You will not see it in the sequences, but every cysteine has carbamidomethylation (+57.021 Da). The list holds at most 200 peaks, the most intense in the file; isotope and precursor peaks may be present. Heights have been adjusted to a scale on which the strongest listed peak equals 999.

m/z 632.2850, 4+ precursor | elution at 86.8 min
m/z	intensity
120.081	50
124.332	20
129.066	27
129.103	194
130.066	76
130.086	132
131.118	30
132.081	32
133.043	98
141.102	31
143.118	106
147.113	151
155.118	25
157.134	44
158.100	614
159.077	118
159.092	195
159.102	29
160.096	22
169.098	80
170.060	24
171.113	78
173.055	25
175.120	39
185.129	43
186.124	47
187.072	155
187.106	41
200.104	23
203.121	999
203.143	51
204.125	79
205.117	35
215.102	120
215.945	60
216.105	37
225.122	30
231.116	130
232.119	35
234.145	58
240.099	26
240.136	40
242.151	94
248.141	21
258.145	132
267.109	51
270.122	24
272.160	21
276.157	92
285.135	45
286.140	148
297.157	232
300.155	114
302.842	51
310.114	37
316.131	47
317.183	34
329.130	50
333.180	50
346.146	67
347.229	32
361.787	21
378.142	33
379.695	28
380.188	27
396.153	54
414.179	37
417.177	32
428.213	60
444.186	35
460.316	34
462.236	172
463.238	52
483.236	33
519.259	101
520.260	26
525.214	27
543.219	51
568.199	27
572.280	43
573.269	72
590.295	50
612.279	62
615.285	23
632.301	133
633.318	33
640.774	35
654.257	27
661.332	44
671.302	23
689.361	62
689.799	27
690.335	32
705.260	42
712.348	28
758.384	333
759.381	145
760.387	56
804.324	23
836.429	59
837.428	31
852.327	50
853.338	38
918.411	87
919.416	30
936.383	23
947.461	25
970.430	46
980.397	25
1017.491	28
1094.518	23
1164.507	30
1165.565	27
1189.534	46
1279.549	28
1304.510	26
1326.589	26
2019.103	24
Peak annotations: y1 at 147.113; y2 at 276.157; y3 at 462.236; y4 at 590.295; y5 at 661.332; y6 at 758.384; y6^2 at 379.695; y7 at 918.411; y8 at 1017.491; y10 at 1189.534; y11 at 1326.589; b2 at 231.116; b3 at 346.146; b4 at 417.177; y1-H2O at 129.103; y1-NH3 at 130.086; y2-H2O at 258.145; y2-NH3^2 at 130.066; y4-H2O at 572.280; y4-NH3 at 573.269; a2 at 203.121; int. VDA at 286.140; int. PAQ at 297.157; int. HGD at 310.114; int. CPA at 329.130; int. HEE-H2O at 378.142; int. HEE at 396.153; int. FHE at 414.179; int. QWE at 444.186; int. PAQW at 483.236; int. FHEE at 543.219; int. PAQWE at 612.279; Imm-F at 120.081; Imm-C(cam) at 133.043; Imm-W at 159.092; Imm-W 13C at 160.096; a2 13C at 204.125; b2 13C at 232.119; y3 13C at 463.238; y6 13C at 759.381; y6 13C2 at 760.387; y7 13C at 919.416
Hits:
  MVDALQFHEEHGDVCPAQWEK (prob. 99%)
Molecular formula: C110H160N30O35S2
Matched intensity: 53%
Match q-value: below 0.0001
Order not shown by the fragments: M1-V2, L5-E10, G12-D13
Looks chimeric with: VAEQFGIWGEK/2 at m/z 632.32, with b2 at 171.113; b3 at 300.155; y3 at 333.180; b4 at 428.213; y4 at 519.259; b6 at 632.301; y6 at 689.361; y7 at 836.429

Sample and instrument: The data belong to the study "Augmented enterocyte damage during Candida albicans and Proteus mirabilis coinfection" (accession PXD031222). Species listed for the study: Candida albicans and Proteus mirabilis HI4320. Pellets were bead-beaten in SDS lysis buffer; supernatants were concentrated on C4 SPE. Proteins were reduced, alkylated, acetone-precipitated and digested with trypsin/LysC. Nano-LC on a 50 cm C18 column, positive ESI, Q Exactive HF data-dependent Top15 HCD, label-free. Experimental condition: strain: HI4320; medium: KBM cell culture medium; treatment: none (unconditioned medium); time: 5 h. The proteins were cleaved with trypsin. Data were collected on Q Exactive HF.